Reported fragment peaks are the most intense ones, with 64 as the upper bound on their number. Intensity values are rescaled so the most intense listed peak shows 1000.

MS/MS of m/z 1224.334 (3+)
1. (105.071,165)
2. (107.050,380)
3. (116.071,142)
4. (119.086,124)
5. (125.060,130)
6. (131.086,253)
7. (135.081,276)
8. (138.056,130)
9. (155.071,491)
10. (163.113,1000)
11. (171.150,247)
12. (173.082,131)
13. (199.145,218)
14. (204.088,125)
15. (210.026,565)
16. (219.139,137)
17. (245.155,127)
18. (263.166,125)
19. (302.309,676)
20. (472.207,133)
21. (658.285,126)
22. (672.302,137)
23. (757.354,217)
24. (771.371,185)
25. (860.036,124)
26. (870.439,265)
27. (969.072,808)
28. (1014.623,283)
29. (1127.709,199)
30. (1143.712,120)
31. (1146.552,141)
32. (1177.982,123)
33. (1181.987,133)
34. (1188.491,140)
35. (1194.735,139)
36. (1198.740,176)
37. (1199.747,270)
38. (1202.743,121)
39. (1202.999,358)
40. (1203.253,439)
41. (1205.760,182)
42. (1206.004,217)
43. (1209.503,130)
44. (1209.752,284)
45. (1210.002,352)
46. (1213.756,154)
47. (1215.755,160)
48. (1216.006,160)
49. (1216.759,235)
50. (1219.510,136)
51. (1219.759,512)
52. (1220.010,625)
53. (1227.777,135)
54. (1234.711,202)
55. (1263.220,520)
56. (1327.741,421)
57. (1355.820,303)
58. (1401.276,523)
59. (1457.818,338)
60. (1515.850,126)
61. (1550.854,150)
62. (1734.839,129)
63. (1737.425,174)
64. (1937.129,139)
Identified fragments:
mz,ion
1014.623,y9
1127.709,y10 +I
1355.820,y12 +EV
1937.129,y17
969.072,y17++
1234.711,y22++
1263.220,y23++ +G
1327.741,y24++ +E
1401.276,y25++ +F
1457.818,y26++ +L
1550.854,y27++ +W
199.145,b2 +VV
757.354,b7
870.439,b8 +L
1146.552,b10 +FE
1734.839,b16
1209.752,y11-NH3
171.150,a2
Leading candidate: VVAGDEWLFEGPGTYIPQKEVEVIEIIQATVIK
How sure: 0.90
Formula: C171H268N38O51
Theoretical neutral mass: 3669.9546 Da
Bonds covered: 11 of 32
Protein's organism: Bos taurus
Neutral mass: 3669.980 Da

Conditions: Sample: Bos taurus. Sample conditions: material: in vitro matured oocytes (pool of 200). Enzyme: trypsin. The experiment used Q Exactive as its mass spectrometer.